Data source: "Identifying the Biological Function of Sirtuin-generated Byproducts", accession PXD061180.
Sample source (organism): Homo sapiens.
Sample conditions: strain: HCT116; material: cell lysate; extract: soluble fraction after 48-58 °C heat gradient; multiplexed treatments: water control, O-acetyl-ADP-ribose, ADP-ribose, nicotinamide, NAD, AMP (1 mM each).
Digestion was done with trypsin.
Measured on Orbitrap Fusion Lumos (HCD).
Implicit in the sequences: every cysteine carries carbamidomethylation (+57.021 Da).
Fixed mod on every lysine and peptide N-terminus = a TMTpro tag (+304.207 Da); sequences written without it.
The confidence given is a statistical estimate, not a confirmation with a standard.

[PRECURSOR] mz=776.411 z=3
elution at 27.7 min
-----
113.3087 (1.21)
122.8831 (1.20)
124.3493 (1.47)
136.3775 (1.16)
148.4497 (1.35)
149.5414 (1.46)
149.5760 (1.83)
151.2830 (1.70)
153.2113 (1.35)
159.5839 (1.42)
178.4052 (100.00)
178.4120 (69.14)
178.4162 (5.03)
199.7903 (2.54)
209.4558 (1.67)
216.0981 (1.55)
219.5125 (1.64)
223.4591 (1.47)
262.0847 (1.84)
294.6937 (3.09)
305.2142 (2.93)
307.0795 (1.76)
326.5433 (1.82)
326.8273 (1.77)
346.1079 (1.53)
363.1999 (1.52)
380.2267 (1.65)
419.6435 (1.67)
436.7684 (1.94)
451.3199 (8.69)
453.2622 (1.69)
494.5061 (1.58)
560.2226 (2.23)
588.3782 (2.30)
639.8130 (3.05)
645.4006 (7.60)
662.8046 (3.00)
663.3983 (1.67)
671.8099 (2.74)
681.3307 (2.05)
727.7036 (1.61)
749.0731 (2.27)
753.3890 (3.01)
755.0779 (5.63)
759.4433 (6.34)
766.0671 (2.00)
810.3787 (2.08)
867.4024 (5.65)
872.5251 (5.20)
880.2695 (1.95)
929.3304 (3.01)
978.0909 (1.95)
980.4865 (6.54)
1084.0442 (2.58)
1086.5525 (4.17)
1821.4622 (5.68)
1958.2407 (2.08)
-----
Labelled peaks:
451.3199: y1 +K
588.3782: y2 +H
294.6937: y2^2+
645.4006: y3 +G
759.4433: y4 +N
380.2267: y4^2+
872.5251: y5 +L
436.7684: y5^2+
810.3787: b5
867.4024: b6 +G
980.4865: b7 +L
755.0779: precursor-CH4SO^3+
305.2142: whole tag
Peptide matches:
1. EDSSSGLM[+15.9949]NTLLNGHK - 99%
Intensity explained: 19%; Bonds covered: 8 of 15; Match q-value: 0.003; From protein: SWI/SNF-related matrix-associated actin-dependent regulator of chromatin subfamily E member 1-related (HMG20B, Q9P0W2); Protein's organism: Homo sapiens; Observed mass: 2326.211 Da; Residues whose order the peaks leave open: E1-S5, M8-L11